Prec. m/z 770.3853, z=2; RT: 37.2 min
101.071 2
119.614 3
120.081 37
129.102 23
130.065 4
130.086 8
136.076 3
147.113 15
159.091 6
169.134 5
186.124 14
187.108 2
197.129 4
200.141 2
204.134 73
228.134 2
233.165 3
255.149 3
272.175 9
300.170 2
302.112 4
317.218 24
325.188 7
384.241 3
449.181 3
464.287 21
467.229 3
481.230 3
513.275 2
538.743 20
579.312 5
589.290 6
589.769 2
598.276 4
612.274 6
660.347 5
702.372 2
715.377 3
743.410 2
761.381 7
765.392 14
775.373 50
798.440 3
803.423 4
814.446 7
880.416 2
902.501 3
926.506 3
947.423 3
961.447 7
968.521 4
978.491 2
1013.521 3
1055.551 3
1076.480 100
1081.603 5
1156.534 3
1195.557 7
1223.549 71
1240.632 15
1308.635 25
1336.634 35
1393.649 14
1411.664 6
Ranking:
1. GGIREFDWDFIGK, 0.99
Modified residues: none
Calculated mass: 1538.7518 Da
Precursor mass error: +2.8 ppm
Share of listed intensity explained: 82%
Backbone bonds with an ion: 10 of 12
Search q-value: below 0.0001
Source protein: ROK family protein (Amuc_0590, B2UPF0)
Location: 106-118
Observed mass: 1538.756 Da
Assignments: b9 1076.480, y2 204.134, b10 1223.549, b7 775.373, imm. F 120.081, b11 1336.634, a11 1308.635, y3 317.218, y1-H2O 129.102, y4 464.287, b9++ 538.743, y1 147.113, y6 765.392, b12 1393.649, y2-H2O 186.124, y1-NH3 130.086, b8 961.447, parent-H2O++ 761.381, a10 1195.557, b10++ 612.274, imm. W 159.091, b6 660.347, y5 579.312, internal-DW 302.112, b8++ 481.230, internal-FDW 449.181, y9 1156.534, b5 513.275, y7 880.416, y2-NH3 187.108, b3 228.134, a3 200.141
Apparently also in the isolation window: VPASQIFAPGLPVQVTIKDQQA (3+), giving b2 197.129, y5 589.290, b7 743.410, y7 803.423, b8 814.446, b10 968.521, b11 1081.603

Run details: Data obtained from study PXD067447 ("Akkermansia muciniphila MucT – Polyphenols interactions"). Taxon: Akkermansia muciniphila ATCC BAA-835. Sample details: strain: MucT (ATCC BAA-835); material: cells; medium: basal medium; treatment: vehicle control; time: 21 h. Digested with trypsin. Instrument: Orbitrap Exploris 480, HCD.